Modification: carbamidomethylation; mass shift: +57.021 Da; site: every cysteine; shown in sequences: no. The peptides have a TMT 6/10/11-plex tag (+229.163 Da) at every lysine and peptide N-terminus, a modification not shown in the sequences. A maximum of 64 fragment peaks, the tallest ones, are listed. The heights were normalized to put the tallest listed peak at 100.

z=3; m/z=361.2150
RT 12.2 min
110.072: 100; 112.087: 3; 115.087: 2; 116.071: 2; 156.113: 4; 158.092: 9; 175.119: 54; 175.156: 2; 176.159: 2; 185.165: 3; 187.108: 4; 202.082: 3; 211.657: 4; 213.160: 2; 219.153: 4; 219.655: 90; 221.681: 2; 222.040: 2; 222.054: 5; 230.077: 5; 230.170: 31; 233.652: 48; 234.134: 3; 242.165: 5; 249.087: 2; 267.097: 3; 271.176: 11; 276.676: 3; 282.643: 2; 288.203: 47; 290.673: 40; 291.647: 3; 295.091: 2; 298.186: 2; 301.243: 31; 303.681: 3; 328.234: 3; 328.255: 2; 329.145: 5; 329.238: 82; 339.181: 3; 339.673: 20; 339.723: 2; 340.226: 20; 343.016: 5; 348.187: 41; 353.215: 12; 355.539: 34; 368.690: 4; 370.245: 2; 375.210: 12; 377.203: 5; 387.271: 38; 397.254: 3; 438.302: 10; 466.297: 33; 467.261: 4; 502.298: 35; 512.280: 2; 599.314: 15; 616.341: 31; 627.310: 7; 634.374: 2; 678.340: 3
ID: VHNDVIR (firm, 99%)
Modified residues: only the fixed ones; Elemental formula: C44[13C]4H81N14[15N]O13; Monoisotopic mass: 1080.6243 Da; Cleavages seen: 6 of 6; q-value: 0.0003; Protein match: 2-amino-4-hydroxy-6-hydroxymethyldihydropteridine pyrophosphokinase (folK, A0ABX6NEB8); Protein positions: 162-168; Protein's organism: Oceanidesulfovibrio marinus; Precursor neutral mass: 1080.623 Da; Residues whose order the peaks leave open: none
Peak labels: 110.072 -> imm(H); 112.087 -> imm(R-NH3); 158.092 -> y1-NH3; 175.119 -> y1; 185.165 -> int. VI-CO; 202.082 -> int. ND-CO; 213.160 -> int. VI; 230.077 -> int. ND; 230.170 -> intact tag; 233.652 -> b2++; 271.176 -> y2-NH3; 288.203 -> y2; 290.673 -> b3++; 301.243 -> a1; 329.145 -> int. NDV; 329.238 -> b1; 339.181 -> b4-H2O++; 339.673 -> b4-NH3++; 348.187 -> b4++; 355.539 -> p-NH3+++; 368.690 -> y6-NH3++; 370.245 -> y3-NH3; 377.203 -> y6++; 387.271 -> y3; 438.302 -> a2; 466.297 -> b2; 502.298 -> y4; 599.314 -> y5-NH3; 616.341 -> y5; 678.340 -> b4-NH3

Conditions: Organism(s): Oceanidesulfovibrio marinus. The digesting enzyme was trypsin. Fragmentation was carried out by HCD, with Q Exactive Plus as the instrument.